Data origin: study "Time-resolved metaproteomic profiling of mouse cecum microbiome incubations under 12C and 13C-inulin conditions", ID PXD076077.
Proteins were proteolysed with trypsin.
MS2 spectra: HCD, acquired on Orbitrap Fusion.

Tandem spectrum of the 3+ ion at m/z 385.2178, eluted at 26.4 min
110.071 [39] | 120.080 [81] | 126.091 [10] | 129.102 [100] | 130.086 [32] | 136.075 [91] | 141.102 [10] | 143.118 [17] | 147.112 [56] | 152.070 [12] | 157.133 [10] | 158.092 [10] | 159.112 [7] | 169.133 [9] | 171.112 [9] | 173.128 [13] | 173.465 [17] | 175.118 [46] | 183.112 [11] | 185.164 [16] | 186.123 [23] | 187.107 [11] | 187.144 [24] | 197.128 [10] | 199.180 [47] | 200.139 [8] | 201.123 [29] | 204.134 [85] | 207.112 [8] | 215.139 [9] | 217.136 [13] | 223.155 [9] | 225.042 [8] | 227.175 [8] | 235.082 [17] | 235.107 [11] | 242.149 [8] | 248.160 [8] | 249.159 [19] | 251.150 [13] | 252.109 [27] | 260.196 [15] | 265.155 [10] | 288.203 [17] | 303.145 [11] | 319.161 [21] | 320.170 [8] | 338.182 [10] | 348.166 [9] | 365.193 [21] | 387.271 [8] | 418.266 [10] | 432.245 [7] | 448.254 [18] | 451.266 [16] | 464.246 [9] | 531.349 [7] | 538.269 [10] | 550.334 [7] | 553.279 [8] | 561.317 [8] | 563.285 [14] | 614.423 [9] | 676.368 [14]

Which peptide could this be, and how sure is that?
LINHLMIDGK
Posterior probability: 0.99

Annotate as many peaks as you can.
110.07	Imm-H
129.10	y1-H2O
130.09	y1-NH3
147.11	y1
186.12	y2-H2O
187.11	y2-NH3
199.18	a2
204.13	y2
227.18	b2
319.16	y3
365.19	internal INH
432.25	y4
563.29	y5
676.37	y6

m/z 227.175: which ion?
Assignment for m/z 227.175: b2, i.e. the first 2 residues (LI), charge 1+.

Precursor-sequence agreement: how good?
-0.8 ppm, based on a calculated m/z of 385.2181.

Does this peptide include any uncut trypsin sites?
Zero.